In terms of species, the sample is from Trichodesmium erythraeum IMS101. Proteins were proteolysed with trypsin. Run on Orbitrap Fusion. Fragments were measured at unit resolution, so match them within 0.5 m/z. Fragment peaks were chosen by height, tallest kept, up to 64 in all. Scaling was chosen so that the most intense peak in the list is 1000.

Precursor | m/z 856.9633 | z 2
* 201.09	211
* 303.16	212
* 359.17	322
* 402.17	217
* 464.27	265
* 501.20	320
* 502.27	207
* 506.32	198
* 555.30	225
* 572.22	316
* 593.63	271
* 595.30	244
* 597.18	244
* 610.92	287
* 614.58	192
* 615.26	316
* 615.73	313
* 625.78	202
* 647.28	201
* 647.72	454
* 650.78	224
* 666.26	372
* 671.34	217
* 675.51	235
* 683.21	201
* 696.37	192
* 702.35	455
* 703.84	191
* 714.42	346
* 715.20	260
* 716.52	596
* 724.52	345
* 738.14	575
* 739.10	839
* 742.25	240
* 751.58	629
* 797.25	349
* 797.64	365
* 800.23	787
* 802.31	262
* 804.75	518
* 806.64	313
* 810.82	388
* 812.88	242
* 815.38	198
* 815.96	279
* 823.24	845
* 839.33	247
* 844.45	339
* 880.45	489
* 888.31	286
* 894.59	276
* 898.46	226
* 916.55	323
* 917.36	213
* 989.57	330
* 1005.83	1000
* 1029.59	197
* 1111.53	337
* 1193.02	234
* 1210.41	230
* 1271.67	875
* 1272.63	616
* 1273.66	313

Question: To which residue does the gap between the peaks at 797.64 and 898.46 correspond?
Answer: The difference is 100.82, which corresponds to threonine (T), residue mass 101.05.

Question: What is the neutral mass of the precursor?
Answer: 1711.912 Da, calculated as (m/z − 1.00728) × 2.

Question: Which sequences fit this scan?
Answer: {"LVTNQQITISQQPDK": "99%"}

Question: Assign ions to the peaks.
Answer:
  359.17 y3
  615.26 y5
  702.35 y6
  815.38 y7
  916.55 y8
  1029.59 y9
  797.64 b7
  898.46 b8
  880.45 b8-18
  917.36 y8 M+1

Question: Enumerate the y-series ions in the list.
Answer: y3, y5, y6, y7, y8 and y9.

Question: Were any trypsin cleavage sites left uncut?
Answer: Count: 0.